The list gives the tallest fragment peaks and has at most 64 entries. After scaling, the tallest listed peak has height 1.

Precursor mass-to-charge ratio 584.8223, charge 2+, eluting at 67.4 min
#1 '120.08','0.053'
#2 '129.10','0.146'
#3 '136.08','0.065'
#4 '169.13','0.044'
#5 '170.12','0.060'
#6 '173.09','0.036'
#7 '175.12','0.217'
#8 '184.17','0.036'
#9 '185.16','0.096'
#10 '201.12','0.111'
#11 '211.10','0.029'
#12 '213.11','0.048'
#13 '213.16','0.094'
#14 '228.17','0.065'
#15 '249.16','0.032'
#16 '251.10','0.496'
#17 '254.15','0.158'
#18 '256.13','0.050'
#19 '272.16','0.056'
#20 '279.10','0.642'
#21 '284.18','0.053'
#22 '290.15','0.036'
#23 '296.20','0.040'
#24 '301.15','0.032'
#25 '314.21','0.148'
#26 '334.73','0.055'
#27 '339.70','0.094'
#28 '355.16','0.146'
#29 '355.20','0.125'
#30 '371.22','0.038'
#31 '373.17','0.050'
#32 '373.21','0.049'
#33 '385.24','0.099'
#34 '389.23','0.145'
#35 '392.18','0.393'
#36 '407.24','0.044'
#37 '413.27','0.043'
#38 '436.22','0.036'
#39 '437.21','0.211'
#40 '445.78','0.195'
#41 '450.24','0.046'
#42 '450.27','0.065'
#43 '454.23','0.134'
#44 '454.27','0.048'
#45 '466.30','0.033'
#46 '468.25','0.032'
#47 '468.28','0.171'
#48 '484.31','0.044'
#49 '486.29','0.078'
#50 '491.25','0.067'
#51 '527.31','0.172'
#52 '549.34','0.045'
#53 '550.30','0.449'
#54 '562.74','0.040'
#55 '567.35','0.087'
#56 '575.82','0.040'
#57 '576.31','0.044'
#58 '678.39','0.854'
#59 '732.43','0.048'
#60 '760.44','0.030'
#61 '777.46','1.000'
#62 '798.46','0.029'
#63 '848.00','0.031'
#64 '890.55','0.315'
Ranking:
1. DYIVKIFDR (prob. 99%)
Mods: none; Formula: C55H85N13O15; Precursor error: +1.1 ppm; Intensity explained: 69%; Bond coverage: 8 of 8; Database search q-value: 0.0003; Protein: WD repeat-containing protein 19 (WDR19, Q8NEZ3); Residues: 35-43; Organism: Homo sapiens; Precursor neutral mass: 1167.630 Da
Annotated peaks: {"120.08": "imm F", "136.08": "imm Y", "175.12": "y1", "185.16": "IV-CO internal", "213.16": "IV internal", "228.17": "VK internal", "251.10": "a2", "279.10": "b2", "290.15": "y2", "339.70": "y5 2+", "389.23": "y6 2+", "392.18": "b3", "437.21": "y3", "445.78": "y7 2+", "491.25": "b4", "527.31": "y8 2+", "550.30": "y4", "575.82": "precursor-H2O 2+", "576.31": "precursor-NH3 2+", "678.39": "y5", "732.43": "b6", "760.44": "y6-NH3", "777.46": "y6", "890.55": "y7"}

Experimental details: The sample is from Homo sapiens. Recorded for this sample: extract: HLA-I bound peptides (immunoprecipitation). Digestion protocol: none (no protease). Fragmentation by HCD; spectra measured on Orbitrap Fusion Lumos.